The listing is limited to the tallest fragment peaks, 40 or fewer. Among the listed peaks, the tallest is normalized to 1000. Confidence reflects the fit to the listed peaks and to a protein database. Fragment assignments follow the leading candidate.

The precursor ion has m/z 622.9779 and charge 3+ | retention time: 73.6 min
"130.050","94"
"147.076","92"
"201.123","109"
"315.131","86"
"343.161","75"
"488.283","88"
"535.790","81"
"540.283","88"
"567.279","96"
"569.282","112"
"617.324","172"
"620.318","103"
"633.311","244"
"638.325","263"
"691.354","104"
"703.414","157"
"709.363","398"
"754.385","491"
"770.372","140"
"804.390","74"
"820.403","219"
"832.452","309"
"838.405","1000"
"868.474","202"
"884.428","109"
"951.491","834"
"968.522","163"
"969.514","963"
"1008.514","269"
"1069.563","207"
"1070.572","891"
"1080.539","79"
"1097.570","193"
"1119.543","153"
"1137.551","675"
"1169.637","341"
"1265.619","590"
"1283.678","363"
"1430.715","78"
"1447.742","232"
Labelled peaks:
130.050  y1-17
147.076  y1
315.131  int. GEQ
343.161  int. IDN
569.282  b11^2
620.318  b6-18
633.311  b12^2
638.325  b6
691.354  b7-18
709.363  b7
804.390  b15^2
820.403  b8-18
838.405  b8
951.491  b9
1008.514  b10
1119.543  b11-18
1137.551  b11
1265.619  b12
Peptide call: KHADSVAELGEQIDNLQ (99%)
Modifications: none
Molecular formula: C78H127N23O30
Specificity: one end was not made by the enzyme
Order not fixed by the main ion series: K1-V6, I13-N15

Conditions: The sample comes from Mus musculus. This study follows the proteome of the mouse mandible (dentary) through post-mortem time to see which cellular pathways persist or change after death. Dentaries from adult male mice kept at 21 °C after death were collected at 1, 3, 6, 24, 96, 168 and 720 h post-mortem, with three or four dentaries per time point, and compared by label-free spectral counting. Conditions of this sample: strain: CBB6F1; material: mandible (dentary); genotype: wild type; treatment: post-mortem at 21 °C; time: 24 h post-mortem. Digestion: trypsin. Instrument used: Q Exactive.